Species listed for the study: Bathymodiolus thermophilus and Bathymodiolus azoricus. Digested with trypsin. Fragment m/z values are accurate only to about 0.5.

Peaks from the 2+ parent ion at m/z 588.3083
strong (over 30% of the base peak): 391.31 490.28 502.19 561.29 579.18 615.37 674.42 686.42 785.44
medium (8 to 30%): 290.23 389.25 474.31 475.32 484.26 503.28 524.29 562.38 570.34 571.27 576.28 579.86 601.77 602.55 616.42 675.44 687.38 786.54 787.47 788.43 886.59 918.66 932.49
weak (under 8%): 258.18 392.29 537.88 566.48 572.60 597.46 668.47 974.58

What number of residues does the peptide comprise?
11 amino acid residues.

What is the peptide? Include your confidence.
AGEMLIAVTDR (0.99)

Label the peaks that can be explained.
y5 (561.29), y6 (674.42), y4 (490.28), b5 (502.19), b6 (615.37), b7 (686.42), y3 (391.31), b8 (785.44), prec-H2O++ (579.18), y7 (787.47), y5 iso1 (562.38), y6 iso1 (675.44), b6 iso1 (616.42), b9 (886.59), b8 iso1 (786.54), b7 iso1 (687.38), y2 (290.23), b5 iso1 (503.28), y8 (918.66), b4 (389.25), a5 (474.31), b5-H2O (484.26), y9++ (524.29), b3 (258.18), y3 iso1 (392.29), b6-H2O (597.46), b7-H2O (668.47)

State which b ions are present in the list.
b3, b4, b5, b6, b7, b8 and b9.

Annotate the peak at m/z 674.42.
m/z 674.42 is labelled y6, which refers to the last 6 residues (IAVTDR), charge 1+.